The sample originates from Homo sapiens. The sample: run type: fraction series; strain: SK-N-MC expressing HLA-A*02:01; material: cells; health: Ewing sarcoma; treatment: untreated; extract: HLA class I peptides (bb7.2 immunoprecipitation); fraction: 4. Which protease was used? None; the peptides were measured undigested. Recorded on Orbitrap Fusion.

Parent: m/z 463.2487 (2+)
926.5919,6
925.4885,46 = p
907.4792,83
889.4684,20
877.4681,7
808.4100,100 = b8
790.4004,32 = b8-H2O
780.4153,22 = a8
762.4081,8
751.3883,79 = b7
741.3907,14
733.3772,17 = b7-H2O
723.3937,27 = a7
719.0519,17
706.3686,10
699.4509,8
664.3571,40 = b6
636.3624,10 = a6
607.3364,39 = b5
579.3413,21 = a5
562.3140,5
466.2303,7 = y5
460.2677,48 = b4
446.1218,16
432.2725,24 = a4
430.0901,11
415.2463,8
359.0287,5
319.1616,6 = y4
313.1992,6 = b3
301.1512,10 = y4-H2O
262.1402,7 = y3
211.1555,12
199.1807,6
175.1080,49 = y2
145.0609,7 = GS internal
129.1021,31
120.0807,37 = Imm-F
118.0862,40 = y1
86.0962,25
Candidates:
#1 RVGFFGSGV - near certain
Modified residues: none | Monoisotopic mass: 924.4818 Da | Error: +1.2 ppm | Explained intensity: 70% | Backbone bonds with an ion: 6 of 8 | Protein: Phospholipase ABHD3 (ABHD3, Q8WU67) | Residues: 24-32 | Taxon: Homo sapiens | Neutral mass: 924.483 Da